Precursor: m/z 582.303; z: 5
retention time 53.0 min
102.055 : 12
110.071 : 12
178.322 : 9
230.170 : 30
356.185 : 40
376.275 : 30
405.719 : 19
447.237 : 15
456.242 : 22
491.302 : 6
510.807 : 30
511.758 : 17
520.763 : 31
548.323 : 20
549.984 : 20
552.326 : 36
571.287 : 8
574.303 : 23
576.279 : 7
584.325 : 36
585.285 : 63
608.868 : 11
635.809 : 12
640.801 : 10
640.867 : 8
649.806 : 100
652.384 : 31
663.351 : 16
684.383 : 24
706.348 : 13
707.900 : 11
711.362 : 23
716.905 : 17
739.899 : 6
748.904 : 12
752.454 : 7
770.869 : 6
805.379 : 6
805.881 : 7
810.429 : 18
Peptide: (tmt)-ASGEHVTEEEIESLM(ox)K(tmt)DGDK(tmt) [0.99]
Explained intensity: 92%; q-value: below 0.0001; Protein match: Troponin C, skeletal muscle (Tnnc2, P20801); Measured neutral mass: 2906.479 Da; Order not shown by the fragments: A1-E4
Annotated peaks: 376.275 y1+, 491.302 y2+, 548.323 y3+, 663.351 y4+, 510.807 y5++, 584.325 y6++, 640.867 y7++, 684.383 y8++, 748.904 y9++, 574.303 b4+, 711.362 b5+, 356.185 b5++, 810.429 b6+, 405.719 b6++, 456.242 b7++, 520.763 b8++, 585.285 b9++, 649.806 b10++, 706.348 b11++, 770.869 b12++, 552.326 y6-CH4SO++, 608.868 y7-CH4SO++, 652.384 y8-CH4SO++, 716.905 y9-CH4SO++, 739.899 y9-H2O++, 447.237 b7-H2O++, 511.758 b8-H2O++, 576.279 b9-H2O++, 640.801 b10-H2O++, 805.379 b13-H2O++, 102.055 imm. E, 110.071 imm. H, 230.170 whole tag, 805.881 b13-H2O++ isotope

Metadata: Source organism: Mus musculus. Enzymatic digestion was performed using trypsin. MS instrument: Orbitrap Fusion Lumos.